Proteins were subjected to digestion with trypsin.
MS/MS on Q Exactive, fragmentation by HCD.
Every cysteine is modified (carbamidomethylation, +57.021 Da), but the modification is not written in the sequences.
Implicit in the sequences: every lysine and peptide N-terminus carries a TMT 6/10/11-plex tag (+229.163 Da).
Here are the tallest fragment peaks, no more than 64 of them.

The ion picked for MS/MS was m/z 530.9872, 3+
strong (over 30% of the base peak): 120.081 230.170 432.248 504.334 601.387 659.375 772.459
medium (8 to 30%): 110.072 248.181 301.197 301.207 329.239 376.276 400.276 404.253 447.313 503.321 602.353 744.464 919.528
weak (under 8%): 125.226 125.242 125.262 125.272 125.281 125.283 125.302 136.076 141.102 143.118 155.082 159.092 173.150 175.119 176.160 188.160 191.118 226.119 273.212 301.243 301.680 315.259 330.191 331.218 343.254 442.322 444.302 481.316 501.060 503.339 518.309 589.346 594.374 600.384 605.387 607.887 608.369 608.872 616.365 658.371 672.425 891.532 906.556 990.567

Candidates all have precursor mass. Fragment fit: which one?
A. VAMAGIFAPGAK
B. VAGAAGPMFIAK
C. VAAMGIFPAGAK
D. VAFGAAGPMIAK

(A)

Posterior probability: 0.99
Fragment annotation:
659.375	b5
601.387	y4
120.081	F immonium
772.459	b6
504.334	y3
230.170	whole tag
301.197	y4^2
376.276	y1
503.321	a3
744.464	a6
447.313	y2
602.353	b4
400.276	b2
919.528	b7
329.239	b1
155.082	internal PG
672.425	y5
301.243	a1
226.119	internal APG
891.532	a7
990.567	b8